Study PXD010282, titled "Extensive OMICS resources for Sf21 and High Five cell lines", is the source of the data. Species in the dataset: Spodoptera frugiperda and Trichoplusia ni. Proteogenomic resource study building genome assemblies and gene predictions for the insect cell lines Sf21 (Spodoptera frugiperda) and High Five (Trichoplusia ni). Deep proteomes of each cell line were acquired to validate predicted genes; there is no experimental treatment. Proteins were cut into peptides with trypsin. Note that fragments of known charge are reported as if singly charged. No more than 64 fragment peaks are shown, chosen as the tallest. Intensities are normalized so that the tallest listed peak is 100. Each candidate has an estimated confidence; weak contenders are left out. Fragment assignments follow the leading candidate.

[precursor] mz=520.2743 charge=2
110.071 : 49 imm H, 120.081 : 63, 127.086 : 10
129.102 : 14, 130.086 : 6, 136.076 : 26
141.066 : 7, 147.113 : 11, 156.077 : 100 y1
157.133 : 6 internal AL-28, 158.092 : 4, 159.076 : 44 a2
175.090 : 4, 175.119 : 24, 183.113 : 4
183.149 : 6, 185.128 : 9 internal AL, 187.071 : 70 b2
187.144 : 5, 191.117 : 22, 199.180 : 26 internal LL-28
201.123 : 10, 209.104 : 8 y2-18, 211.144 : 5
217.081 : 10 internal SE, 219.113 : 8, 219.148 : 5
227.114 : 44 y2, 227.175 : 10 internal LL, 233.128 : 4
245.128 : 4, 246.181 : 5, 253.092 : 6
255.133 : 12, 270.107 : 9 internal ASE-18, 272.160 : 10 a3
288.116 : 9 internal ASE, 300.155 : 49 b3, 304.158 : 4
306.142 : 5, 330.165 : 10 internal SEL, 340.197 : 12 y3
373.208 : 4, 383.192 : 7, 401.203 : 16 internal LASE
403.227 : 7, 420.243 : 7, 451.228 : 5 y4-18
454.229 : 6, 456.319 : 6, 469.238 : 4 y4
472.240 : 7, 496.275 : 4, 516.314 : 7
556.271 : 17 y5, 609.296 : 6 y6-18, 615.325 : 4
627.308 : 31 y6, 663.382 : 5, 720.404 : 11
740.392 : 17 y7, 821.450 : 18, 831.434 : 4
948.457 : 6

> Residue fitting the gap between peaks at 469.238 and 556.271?
The difference is 87.033, which corresponds to serine (S), residue mass 87.032.

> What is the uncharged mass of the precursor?
Applying (m/z − 1.00728) × 2 yields 1038.534 Da.

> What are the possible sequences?
1) DALLASELAH: near certain

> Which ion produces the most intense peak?
The signal at m/z 156.077 corresponds to y1, namely the last residue (H), charge 1+.

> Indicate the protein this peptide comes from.
Condensin complex subunit 3 isoform X1 (LOC118274883, A0A9R0DT66, Spodoptera frugiperda), residues 867 to 876.

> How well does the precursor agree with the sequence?
Calc. m/z 520.2746, error -0.5 ppm.